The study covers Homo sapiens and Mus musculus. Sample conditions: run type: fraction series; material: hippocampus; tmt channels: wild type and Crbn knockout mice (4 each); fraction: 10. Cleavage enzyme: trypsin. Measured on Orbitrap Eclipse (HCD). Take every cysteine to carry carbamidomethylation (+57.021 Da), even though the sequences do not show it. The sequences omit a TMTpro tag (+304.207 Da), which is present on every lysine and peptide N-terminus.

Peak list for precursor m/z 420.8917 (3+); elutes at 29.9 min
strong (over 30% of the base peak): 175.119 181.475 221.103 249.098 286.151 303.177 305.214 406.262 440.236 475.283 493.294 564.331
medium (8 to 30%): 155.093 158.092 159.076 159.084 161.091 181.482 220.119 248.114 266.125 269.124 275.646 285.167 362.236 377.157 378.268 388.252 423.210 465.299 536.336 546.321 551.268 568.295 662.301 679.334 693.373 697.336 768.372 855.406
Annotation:
158.09  y1-NH3
159.08  internal-SA
175.12  y1
266.13  internal-QH
285.17  y2-H2O
286.15  y2-NH3
303.18  y2
305.21  tag ion
378.27  a1
406.26  b1
423.21  y3-NH3
440.24  y3
465.30  a2
475.28  b2-H2O
493.29  b2
536.34  a3
546.32  b3-H2O
551.27  y4-NH3
564.33  b3
568.30  y4
693.37  b4
697.34  y5
768.37  y6
855.41  y7
Peptide: TSAEQHQR
Certainty: confident
PTMs: only the fixed ones; Chemical formula: C45[13C]7H86N16[15N]2O18; Monoisotopic mass: 1259.6543 Da; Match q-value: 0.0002